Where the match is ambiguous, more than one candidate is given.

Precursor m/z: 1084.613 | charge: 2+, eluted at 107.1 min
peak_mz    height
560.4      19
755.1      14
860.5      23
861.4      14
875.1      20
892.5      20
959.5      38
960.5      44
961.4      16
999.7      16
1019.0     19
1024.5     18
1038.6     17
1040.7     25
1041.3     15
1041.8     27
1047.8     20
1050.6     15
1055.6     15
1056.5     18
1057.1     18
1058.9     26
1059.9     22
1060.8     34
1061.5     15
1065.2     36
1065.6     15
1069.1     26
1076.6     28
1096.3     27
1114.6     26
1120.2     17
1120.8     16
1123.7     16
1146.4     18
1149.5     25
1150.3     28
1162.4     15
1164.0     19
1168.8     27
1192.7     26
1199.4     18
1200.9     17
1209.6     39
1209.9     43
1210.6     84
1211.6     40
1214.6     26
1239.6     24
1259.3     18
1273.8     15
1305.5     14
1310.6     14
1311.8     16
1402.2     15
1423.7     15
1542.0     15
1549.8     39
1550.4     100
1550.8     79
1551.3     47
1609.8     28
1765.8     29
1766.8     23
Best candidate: (tmtpro)-VGVWNVPYISQAYVIR
How sure: high, 90%
Alternative assignments: none found
PTMs: a TMTpro tag on the N-terminus
Chemical formula: C97[13C]7H159N23[15N]2O25
Share of listed intensity explained: 10%
Bond coverage: 4 of 15
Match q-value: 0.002
Organism: Macaca mulatta
Observed mass: 2167.211 Da
Fragment assignments: b3 (560.4) | b5 (860.5) | b5 isotope (861.4) | b6 (959.5) | b7-H2O (1038.6) | b7 (1056.5) | y10 (1209.9)

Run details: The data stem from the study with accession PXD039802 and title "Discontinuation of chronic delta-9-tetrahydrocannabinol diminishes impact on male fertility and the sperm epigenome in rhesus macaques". The biological source of the sample is Macaca mulatta. Proteins were digested with trypsin. The instrument in this experiment was Orbitrap Fusion. Fragments were measured at unit resolution, so match them within 0.5 m/z.